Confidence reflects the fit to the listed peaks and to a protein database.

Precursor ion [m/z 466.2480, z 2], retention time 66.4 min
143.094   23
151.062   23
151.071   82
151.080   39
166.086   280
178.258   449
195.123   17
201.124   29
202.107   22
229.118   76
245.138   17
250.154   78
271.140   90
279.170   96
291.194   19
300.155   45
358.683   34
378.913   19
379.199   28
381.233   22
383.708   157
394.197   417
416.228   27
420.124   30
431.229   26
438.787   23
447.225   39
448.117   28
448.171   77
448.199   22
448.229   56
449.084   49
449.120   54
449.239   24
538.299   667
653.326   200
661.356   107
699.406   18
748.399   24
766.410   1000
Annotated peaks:
y1	166.086
internal DI-28	201.124
internal DI	229.118
b3	271.140
y2	279.170
internal ADI	300.155
y3	394.197
y4-18	447.225
b6	538.299
b7	653.326
y6	661.356
b8-18	748.399
b8	766.410
Peptide matches:
1. AQAPVADIF (prob. 70%)
2. AAAGPVADLF (prob. 25%)
The fragments do not clearly separate these candidates.

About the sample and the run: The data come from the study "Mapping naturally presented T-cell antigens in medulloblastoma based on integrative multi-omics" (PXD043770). Species: Homo sapiens. Sample details: material: brain tumor tissue; clinical group: medulloblastoma; extract: HLA class I immunoprecipitation (W6/32). Protease digestion: not performed. Acquisition: CID on Orbitrap Fusion Lumos.